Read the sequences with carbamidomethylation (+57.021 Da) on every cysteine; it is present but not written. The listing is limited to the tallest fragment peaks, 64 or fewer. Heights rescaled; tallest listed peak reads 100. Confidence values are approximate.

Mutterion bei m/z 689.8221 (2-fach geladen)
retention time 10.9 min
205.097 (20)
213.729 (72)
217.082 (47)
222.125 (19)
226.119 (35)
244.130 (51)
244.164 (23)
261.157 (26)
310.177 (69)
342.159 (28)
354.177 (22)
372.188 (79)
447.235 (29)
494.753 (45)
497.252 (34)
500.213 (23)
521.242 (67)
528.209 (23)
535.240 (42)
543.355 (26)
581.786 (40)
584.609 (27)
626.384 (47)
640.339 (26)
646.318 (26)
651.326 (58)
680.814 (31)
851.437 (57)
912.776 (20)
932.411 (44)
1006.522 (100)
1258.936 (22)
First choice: SESSHK[Lactyl]GFHYK (prob. 0.90)
Modified residues: lactylation on K6; Calculated monoisotopic mass: 1377.6313 Da; Matched intensity: 44%; Bond coverage: 6 of 10; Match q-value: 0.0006; From protein: Coiled-coil domain-containing protein 50 (CCDC50, Q8IVM0); Position in protein: 295-305; Protein's organism: Homo sapiens; Observed mass: 1377.630 Da
Fragment annotation:
310.177 y2
651.326 y5
851.437 y6
217.082 b2
494.753 y7++
932.411 b8
535.240 b9++
581.786 y9++
680.814 precursor-H2O++
447.235 y3
342.159 int GFH
528.209 b5
500.213 a5
205.097 int GF

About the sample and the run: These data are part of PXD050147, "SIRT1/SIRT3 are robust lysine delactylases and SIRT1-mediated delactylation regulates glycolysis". The sample under study is from Homo sapiens. Experimental condition: strain: HepG2; material: cells; health: hepatoblastoma; genotype: SIRT1 knockout; extract: lysine lactylation peptide enrichment (pan anti-Kla). Peptides were produced with trypsin as the protease. Acquired on Q Exactive HF with HCD.